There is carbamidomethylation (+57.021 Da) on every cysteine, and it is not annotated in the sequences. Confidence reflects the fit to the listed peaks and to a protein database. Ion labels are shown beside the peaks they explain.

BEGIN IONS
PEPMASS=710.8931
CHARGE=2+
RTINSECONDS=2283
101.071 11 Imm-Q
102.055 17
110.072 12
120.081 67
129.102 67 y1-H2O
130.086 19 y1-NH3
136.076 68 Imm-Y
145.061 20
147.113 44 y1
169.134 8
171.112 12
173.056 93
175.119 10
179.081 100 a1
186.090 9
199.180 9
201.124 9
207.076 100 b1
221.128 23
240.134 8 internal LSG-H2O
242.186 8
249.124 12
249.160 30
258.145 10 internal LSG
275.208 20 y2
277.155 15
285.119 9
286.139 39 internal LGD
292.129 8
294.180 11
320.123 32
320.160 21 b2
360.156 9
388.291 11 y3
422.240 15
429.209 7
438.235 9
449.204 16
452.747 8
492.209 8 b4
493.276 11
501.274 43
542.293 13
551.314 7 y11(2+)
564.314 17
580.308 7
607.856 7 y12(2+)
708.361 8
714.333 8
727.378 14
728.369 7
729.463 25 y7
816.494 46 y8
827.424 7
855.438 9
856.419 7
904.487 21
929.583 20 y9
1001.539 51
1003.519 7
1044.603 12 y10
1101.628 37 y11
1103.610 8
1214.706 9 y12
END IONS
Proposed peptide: [+43.0058]-YLGDLSGGQVLKK 99%
Mods: carbamylation on the N-terminus
Theoretical neutral mass: 1419.7722 Da
Precursor error: -0.4 ppm
Share of listed intensity explained: 49%
Bonds covered: 9 of 12
Organism: Homo sapiens

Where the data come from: Sample from Homo sapiens. Recorded for this sample: material: lung tissue; clinical group: lung squamous cell carcinoma tumor; method: label-free LC-MS/MS, Q Exactive, basic reversed-phase fractionation; fraction: bRPLC fraction 11. The peptides result from digestion with trypsin. Which fragmentation method? HCD.